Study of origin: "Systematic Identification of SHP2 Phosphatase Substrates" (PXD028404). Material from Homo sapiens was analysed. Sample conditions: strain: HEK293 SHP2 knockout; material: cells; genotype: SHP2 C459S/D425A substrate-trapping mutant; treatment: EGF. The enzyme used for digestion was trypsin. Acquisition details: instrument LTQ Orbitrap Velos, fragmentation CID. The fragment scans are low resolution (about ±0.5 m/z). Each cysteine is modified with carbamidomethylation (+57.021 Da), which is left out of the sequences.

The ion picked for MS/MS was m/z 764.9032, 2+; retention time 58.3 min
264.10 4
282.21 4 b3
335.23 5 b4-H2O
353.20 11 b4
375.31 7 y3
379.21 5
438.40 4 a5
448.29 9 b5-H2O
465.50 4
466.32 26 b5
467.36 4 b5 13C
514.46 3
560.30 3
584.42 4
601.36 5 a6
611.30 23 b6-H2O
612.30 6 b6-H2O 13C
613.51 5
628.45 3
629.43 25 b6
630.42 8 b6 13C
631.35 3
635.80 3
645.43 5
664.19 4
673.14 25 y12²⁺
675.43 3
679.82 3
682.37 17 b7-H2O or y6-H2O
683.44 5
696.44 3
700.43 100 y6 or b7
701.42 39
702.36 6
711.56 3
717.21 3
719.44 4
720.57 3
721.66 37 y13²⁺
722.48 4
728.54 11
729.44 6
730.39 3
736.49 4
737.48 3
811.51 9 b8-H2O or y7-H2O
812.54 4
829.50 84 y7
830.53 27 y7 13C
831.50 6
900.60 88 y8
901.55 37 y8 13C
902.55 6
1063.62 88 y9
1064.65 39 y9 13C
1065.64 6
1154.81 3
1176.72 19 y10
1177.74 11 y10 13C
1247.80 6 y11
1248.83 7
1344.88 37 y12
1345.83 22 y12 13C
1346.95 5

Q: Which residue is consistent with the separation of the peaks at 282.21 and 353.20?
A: Delta = 70.99; match: alanine (A) (residue mass 71.04).

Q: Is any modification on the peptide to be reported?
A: Modifications to report: none.

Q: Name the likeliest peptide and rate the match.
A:
#1 SPPALYAEPLDSLR, 99%